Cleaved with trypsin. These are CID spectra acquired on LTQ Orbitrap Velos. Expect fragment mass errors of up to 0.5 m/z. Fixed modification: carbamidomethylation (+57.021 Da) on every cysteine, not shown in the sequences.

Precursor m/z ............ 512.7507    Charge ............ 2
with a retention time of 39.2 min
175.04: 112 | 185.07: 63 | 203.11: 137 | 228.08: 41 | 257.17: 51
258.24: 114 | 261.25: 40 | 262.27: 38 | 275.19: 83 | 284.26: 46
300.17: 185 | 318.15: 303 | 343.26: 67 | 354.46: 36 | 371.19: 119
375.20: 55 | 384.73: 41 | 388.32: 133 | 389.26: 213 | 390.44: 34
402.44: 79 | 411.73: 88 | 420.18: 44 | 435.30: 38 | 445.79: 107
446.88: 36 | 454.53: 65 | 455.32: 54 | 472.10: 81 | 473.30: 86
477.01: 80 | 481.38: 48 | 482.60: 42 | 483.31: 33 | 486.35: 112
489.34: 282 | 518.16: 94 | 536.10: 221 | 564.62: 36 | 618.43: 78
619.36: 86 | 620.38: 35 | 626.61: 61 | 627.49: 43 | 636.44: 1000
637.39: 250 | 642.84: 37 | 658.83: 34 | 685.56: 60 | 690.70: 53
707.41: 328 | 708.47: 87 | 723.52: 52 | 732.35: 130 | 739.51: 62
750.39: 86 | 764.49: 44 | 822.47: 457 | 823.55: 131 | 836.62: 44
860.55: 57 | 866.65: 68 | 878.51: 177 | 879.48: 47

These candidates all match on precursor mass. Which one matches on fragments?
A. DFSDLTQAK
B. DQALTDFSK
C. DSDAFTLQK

C; DSDAFTLQK.

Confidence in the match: firm
Peak assignments:
- y2 +QK, 275.19
- y3 +L, 388.32
- y4 +T, 489.34
- y5 +F, 636.44
- y6 +A, 707.41
- y7 +D, 822.47
- y7(2+), 411.73
- b2 +DS, 203.11
- b3 +D, 318.15
- b4 +A, 389.26
- b7 +FTL, 750.39
- b8 +Q, 878.51
- y2-H2O, 257.17
- y2-NH3, 258.24
- y5-H2O, 618.43
- b2-H2O, 185.07
- b3-H2O, 300.17
- b4-H2O, 371.19
- b5-H2O, 518.16
- b7-H2O, 732.35
- a2, 175.04
- y5-NH3 or b6-H2O, 619.36
- b4 iso1, 390.44
- y6 iso1, 708.47
- y7 iso1, 823.55
- b8 iso1, 879.48